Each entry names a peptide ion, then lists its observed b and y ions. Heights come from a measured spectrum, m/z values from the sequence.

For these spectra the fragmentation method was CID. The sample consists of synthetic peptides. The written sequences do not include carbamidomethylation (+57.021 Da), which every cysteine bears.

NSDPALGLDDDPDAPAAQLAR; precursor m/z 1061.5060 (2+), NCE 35
BEGIN PEAKS
359.240 = 3% [y3]
414.162 = 1% [b4]
485.199 = 3% [b5]
487.299 = 8% [y4]
558.336 = 7% [y5]
598.283 = 29% [b6]
629.373 = 6% [y6]
655.305 = 7% [b7]
726.426 = 80% [y7]
734.357 = 2% [y14^2]
768.389 = 22% [b8]
797.463 = 50% [y8]
819.410 = 4% [y16^2]
883.416 = 10% [b9]
903.455 = 100% [y18^2]
912.490 = 6% [y9]
960.969 = 8% [y19^2]
998.443 = 14% [b10]
1009.543 = 97% [y10]
1113.469 = 38% [b11]
1124.569 = 18% [y11]
1239.596 = 13% [y12]
1325.549 = 12% [b13]
1354.623 = 32% [y13]
1396.586 = 27% [b14]
1467.707 = 10% [y14]
1493.639 = 2% [b15]
1524.729 = 46% [y15]
1564.676 = 4% [b16]
1635.713 = 4% [b17]
1637.813 = 14% [y16]
1708.850 = 1% [y17]
1763.772 = 3% [b18]
1805.903 = 2% [y18]
1876.856 = 2% [b19]
1947.893 = 4% [b20]
END PEAKS

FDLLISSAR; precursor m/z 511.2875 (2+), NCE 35
BEGIN PEAKS
175.119 = 2% [y1]
246.156 = 4% [y2]
263.103 = 15% [b2]
333.188 = 15% [y3]
376.187 = 30% [b3]
380.240 = 6% [y7^2]
420.220 = 87% [y4]
489.271 = 59% [b4]
533.304 = 100% [y5]
602.355 = 54% [b5]
646.388 = 34% [y6]
689.387 = 11% [b6]
759.472 = 30% [y7]
776.419 = 2% [b7]
847.456 = 2% [b8]
874.499 = 3% [y8]
END PEAKS

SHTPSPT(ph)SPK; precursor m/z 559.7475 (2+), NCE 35
BEGIN PEAKS
225.098 = 69% [b2]
244.166 = 6% [y2]
304.145 = 3% [b6^2]
326.146 = 82% [b3]
331.198 = 17% [y3]
397.178 = 2% [y7^2]
423.199 = 1% [b4]
438.168 = 5% [b8^2]
447.702 = 4% [y8^2]
512.212 = 18% [y4]
516.232 = 10% [y9^2]
607.283 = 2% [b6]
609.264 = 6% [y5]
696.296 = 21% [y6]
788.297 = 5% [b7]
793.349 = 100% [y7]
875.329 = 5% [b8]
894.397 = 46% [y8]
972.382 = 2% [b9]
END PEAKS

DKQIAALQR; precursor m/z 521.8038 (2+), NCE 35
BEGIN PEAKS
175.119 = 3% [y1]
244.129 = 23% [b2]
303.178 = 9% [y2]
370.719 = 1% [b7^2]
372.188 = 30% [b3]
400.243 = 1% [y7^2]
416.262 = 16% [y3]
464.290 = 55% [y8^2]
485.272 = 28% [b4]
487.299 = 35% [y4]
556.309 = 13% [b5]
558.336 = 85% [y5]
627.346 = 8% [b6]
671.420 = 96% [y6]
740.430 = 6% [b7]
799.478 = 100% [y7]
868.489 = 5% [b8]
END PEAKS

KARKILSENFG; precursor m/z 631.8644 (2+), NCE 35
BEGIN PEAKS
223.108 = 2% [y2]
337.151 = 2% [y3]
356.240 = 3% [b3]
399.271 = 2% [b7^2]
454.248 = 2% [y8^2]
463.793 = 5% [b8^2]
466.193 = 2% [y4]
484.335 = 5% [b4]
520.814 = 32% [b9^2]
532.298 = 4% [y9^2]
553.225 = 4% [y5]
567.817 = 8% [y10^2]
594.348 = 100% [b10^2]
597.419 = 13% [b5]
666.309 = 2% [y6]
710.504 = 16% [b6]
779.393 = 6% [y7]
797.536 = 3% [b7]
907.488 = 3% [y8]
926.578 = 13% [b8]
1040.621 = 2% [b9]
1063.589 = 2% [y9]
1134.627 = 2% [y10]
END PEAKS

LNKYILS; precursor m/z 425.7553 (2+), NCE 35
BEGIN PEAKS
219.134 = 33% [y2]
228.134 = 28% [b2]
312.192 = 2% [y5^2]
316.692 = 3% [b5^2]
332.218 = 5% [y3]
356.229 = 8% [b3]
369.213 = 7% [y6^2]
373.234 = 71% [b6^2]
495.281 = 8% [y4]
519.293 = 11% [b4]
623.376 = 67% [y5]
632.377 = 79% [b5]
737.419 = 33% [y6]
745.461 = 100% [b6]
END PEAKS

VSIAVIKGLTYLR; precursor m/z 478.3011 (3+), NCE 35
BEGIN PEAKS
187.108 = 15% [b2]
276.661 = 3% [y4^2]
288.203 = 3% [y2]
300.192 = 4% [b3]
356.242 = 6% [b7^2]
371.229 = 12% [b4]
384.753 = 2% [b8^2]
425.761 = 9% [y7^2]
441.295 = 10% [b9^2]
451.266 = 8% [y3]
470.297 = 6% [b5]
482.303 = 1% [y8^2]
491.818 = 2% [b10^2]
531.837 = 32% [y9^2]
552.314 = 14% [y4]
567.356 = 71% [y10^2]
573.350 = 1% [b11^2]
583.381 = 4% [b6]
623.898 = 100% [y11^2]
629.892 = 2% [b12^2]
665.398 = 1% [y5]
667.414 = 69% [y12^2]
722.420 = 12% [y6]
768.498 = 3% [b8]
881.582 = 3% [b9]
END PEAKS

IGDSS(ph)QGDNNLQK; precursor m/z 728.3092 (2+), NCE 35
BEGIN PEAKS
275.171 = 21% [y2]
286.140 = 43% [b3]
373.172 = 15% [b4]
388.255 = 14% [y3]
394.698 = 2% [y7^2]
458.728 = 4% [y8^2]
502.298 = 28% [y4]
540.170 = 8% [b5]
542.227 = 10% [y9^2]
585.743 = 25% [y10^2]
616.341 = 74% [y5]
643.256 = 15% [y11^2]
668.229 = 27% [b6]
671.767 = 32% [y12^2]
731.368 = 7% [y6]
788.390 = 100% [y7]
840.277 = 31% [b8]
916.448 = 27% [y8]
954.320 = 8% [b9]
1068.363 = 10% [b10]
1083.447 = 30% [y9]
1170.479 = 17% [y10]
1181.447 = 14% [b11]
1285.506 = 2% [y11]
1309.506 = 19% [b12]
1342.527 = 2% [y12]
END PEAKS

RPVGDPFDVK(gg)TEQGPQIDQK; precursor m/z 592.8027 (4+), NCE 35
BEGIN PEAKS
254.161 = 2% [b2]
263.143 = 2% [b5^2]
275.171 = 12% [y2]
311.669 = 10% [b6^2]
353.230 = 3% [b3]
364.701 = 25% [y6^2]
385.203 = 43% [b7^2]
390.198 = 11% [y3]
393.211 = 42% [y7^2]
409.216 = 1% [b10^3]
410.251 = 1% [b4]
442.717 = 63% [b8^2]
457.241 = 19% [y8^2]
462.572 = 4% [y11^3]
485.912 = 8% [b12^3]
492.251 = 69% [b9^2]
495.595 = 10% [y12^3]
503.282 = 12% [y4]
521.762 = 20% [y9^2]
525.278 = 36% [b5]
528.599 = 11% [b13^3]
533.937 = 18% [y13^3]
547.606 = 15% [b14^3]
572.286 = 49% [y10^2]
579.957 = 1% [b15^3]
613.320 = 61% [b10^2]
615.311 = 42% [y15^3]
622.331 = 35% [b6]
631.341 = 4% [y5]
653.653 = 3% [y16^3]
660.338 = 8% [b17^3]
663.844 = 16% [b11^2]
693.355 = 66% [y11^2]
698.680 = 10% [b18^3]
705.683 = 2% [y18^3]
728.394 = 41% [y6]
738.034 = 2% [y19^3]
741.366 = 4% [b19^3]
742.889 = 55% [y12^2]
769.399 = 16% [b7]
785.415 = 19% [y7]
792.394 = 67% [b13^2]
800.402 = 100% [y13^2]
820.905 = 23% [b14^2]
869.431 = 2% [b15^2]
873.936 = 7% [y14^2]
884.426 = 16% [b8]
913.474 = 3% [y8]
922.463 = 1% [y15^2]
933.461 = 6% [b16^2]
983.495 = 7% [b9]
1047.516 = 6% [b18^2]
END PEAKS

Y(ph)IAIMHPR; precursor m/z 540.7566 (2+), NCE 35
BEGIN PEAKS
175.119 = 7% [y1]
270.639 = 5% [y4^2]
272.172 = 51% [y2]
327.181 = 3% [y5^2]
357.121 = 45% [b2]
362.700 = 51% [y6^2]
409.231 = 55% [y3]
419.242 = 8% [y7^2]
428.158 = 77% [b3]
453.701 = 1% [b7^2]
653.355 = 63% [y5]
672.283 = 16% [b5]
724.392 = 100% [y6]
809.342 = 50% [b6]
837.476 = 2% [y7]
906.394 = 2% [b7]
END PEAKS

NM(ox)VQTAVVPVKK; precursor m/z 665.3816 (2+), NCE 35
BEGIN PEAKS
262.086 = 21% [b2]
275.208 = 5% [y2]
361.154 = 14% [b3]
370.755 = 1% [y7^2]
374.276 = 2% [y3]
471.329 = 100% [y4]
485.308 = 3% [y9^2]
489.213 = 10% [b4]
534.842 = 10% [y10^2]
570.397 = 29% [y5]
590.260 = 6% [b5]
592.329 = 4% [b11^2]
608.360 = 14% [y11^2]
669.466 = 3% [y6]
740.503 = 23% [y7]
760.366 = 16% [b7]
841.551 = 57% [y8]
859.434 = 28% [b8]
956.487 = 2% [b9]
969.609 = 40% [y9]
1055.555 = 3% [b10]
1068.678 = 36% [y10]
1183.650 = 3% [b11]
END PEAKS

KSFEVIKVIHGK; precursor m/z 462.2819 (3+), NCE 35
BEGIN PEAKS
147.113 = 2% [y1]
171.100 = 6% [y3^2]
204.134 = 6% [y2]
277.176 = 6% [y5^2]
341.193 = 17% [y3]
397.766 = 3% [y7^2]
447.300 = 11% [y8^2]
454.277 = 17% [y4]
492.245 = 2% [b4]
511.821 = 3% [y9^2]
553.346 = 20% [y5]
585.356 = 21% [y10^2]
591.314 = 24% [b5]
619.866 = 38% [b11^2]
628.872 = 100% [y11^2]
681.441 = 10% [y6]
704.398 = 7% [b6]
794.525 = 4% [y7]
END PEAKS

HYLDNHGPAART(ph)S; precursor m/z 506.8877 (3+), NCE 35
BEGIN PEAKS
287.064 = 1% [y2]
293.123 = 2% [y5^2]
301.130 = 21% [b2]
322.145 = 1% [b5^2]
341.650 = 8% [y6^2]
370.160 = 11% [y7^2]
390.675 = 40% [b6^2]
414.214 = 6% [b3]
419.186 = 46% [b7^2]
438.690 = 10% [y8^2]
443.165 = 4% [y3]
467.712 = 4% [b8^2]
495.711 = 100% [y9^2]
514.202 = 5% [y4]
529.241 = 33% [b4]
538.749 = 4% [b10^2]
553.225 = 2% [y10^2]
585.239 = 10% [y5]
609.767 = 20% [y11^2]
616.800 = 3% [b11^2]
643.283 = 22% [b5]
682.292 = 38% [y6]
691.298 = 24% [y12^2]
707.307 = 3% [b12^2]
739.313 = 23% [y7]
780.342 = 5% [b6]
837.364 = 3% [b7]
END PEAKS

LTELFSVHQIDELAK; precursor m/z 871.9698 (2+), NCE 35
BEGIN PEAKS
331.234 = 5% [y3]
344.182 = 13% [b3]
457.266 = 6% [b4]
460.277 = 29% [y4]
477.256 = 3% [y8^2]
526.790 = 4% [y9^2]
528.280 = 1% [b9^2]
570.306 = 5% [y10^2]
575.304 = 15% [y5]
604.334 = 5% [b5]
642.335 = 3% [b11^2]
643.841 = 14% [y11^2]
688.388 = 18% [y6]
691.366 = 5% [b6]
700.383 = 31% [y12^2]
706.856 = 7% [b12^2]
763.398 = 4% [b13^2]
764.904 = 17% [y13^2]
790.435 = 7% [b7]
798.917 = 6% [b14^2]
815.428 = 12% [y14^2]
816.446 = 31% [y7]
927.493 = 17% [b8]
953.505 = 100% [y8]
1052.573 = 23% [y9]
1055.552 = 13% [b9]
1139.605 = 70% [y10]
1168.636 = 15% [b10]
1283.663 = 39% [b11]
1286.674 = 40% [y11]
1399.758 = 5% [y12]
1412.706 = 12% [b12]
1525.790 = 13% [b13]
1528.801 = 3% [y13]
1596.827 = 15% [b14]
END PEAKS